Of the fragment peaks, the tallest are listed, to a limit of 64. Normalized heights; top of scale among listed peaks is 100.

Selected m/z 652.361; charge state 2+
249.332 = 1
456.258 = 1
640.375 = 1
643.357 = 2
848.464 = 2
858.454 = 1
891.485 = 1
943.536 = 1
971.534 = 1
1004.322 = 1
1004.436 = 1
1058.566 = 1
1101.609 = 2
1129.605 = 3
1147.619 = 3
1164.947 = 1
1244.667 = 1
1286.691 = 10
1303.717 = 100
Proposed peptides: {"RGLEIAMSLSAR": "probable, 90%"}
Calculated mass: 1302.7078 Da
Intensity explained: 87%
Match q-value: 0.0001
Protein match: Methionine--tRNA ligase, cytoplasmic (MES1, P00958)
Position in protein: 637-648
Protein's organism: Saccharomyces cerevisiae
Precursor neutral mass: 1302.707 Da
Peak labels: 456.258 = b4; 640.375 = b6; 643.357 = precursor-H2O++; 848.464 = y8; 858.454 = b8; 943.536 = a9; 971.534 = b9; 1058.566 = b10; 1101.609 = a11; 1129.605 = b11; 1147.619 = y11; 1303.717 = precursor

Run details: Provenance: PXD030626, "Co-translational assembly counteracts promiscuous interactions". The sample analysed here came from Saccharomyces cerevisiae. Sample conditions: material: affinity pull-down eluate. Enzymatic digestion was performed using trypsin. Instrument = Orbitrap Fusion Lumos. Note that fragments of known charge are reported as if singly charged.